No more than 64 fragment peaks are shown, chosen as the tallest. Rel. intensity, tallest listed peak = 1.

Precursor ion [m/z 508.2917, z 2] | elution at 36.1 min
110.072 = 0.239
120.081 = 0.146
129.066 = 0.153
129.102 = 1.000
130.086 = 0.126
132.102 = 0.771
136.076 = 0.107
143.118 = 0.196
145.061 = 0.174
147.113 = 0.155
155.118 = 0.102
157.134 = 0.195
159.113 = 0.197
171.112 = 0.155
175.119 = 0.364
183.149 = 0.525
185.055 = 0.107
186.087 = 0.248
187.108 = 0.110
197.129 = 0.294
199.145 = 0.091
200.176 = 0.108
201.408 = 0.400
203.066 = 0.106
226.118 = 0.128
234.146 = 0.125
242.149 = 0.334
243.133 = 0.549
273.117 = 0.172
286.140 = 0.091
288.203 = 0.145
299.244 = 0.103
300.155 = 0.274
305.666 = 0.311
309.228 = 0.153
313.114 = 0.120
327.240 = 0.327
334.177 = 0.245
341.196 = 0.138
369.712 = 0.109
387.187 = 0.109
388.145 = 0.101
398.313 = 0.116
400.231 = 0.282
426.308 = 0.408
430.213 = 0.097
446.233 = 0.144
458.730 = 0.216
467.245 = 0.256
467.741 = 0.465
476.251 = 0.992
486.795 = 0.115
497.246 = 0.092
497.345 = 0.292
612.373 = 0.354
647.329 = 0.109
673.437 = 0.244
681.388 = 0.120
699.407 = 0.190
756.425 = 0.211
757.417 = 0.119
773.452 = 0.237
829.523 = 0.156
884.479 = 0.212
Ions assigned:
y1 132.10
b3 327.24
b4 426.31
b5 497.35
b6 612.37
b7 699.41
b8 756.43
b9 884.48
y2-H2O 242.15
y2-NH3 243.13
y3-NH3 300.16
y4-NH3 387.19
b3-H2O 309.23
b7-H2O 681.39
b8-H2O²⁺ 369.71
a2 200.18
a3 299.24
a4 398.31
int(VAD) 286.14
int(DSGQ) 388.15
Peptide: KVVVADSGQL (confidence 99%)
Modified residues: none | Precursor mass error: -2.1 ppm | Share of listed intensity explained: 33% | Backbone bonds with an ion: 7 of 9 | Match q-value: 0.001 | From protein: peptidylprolyl isomerase (GEV33_011488, A0A8J6HAP7) | Location: 155-164 | Species: Tenebrio molitor | Precursor neutral mass: 1014.569 Da | Order not shown by the fragments: K1-V3

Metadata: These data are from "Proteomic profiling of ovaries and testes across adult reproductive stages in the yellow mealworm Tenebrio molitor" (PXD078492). Sample from Tenebrio molitor. The sample: material: ovary; time: 1 days post-eclosion. Proteolysis was carried out with trypsin. Instrument = Q Exactive HF; fragmentation = HCD.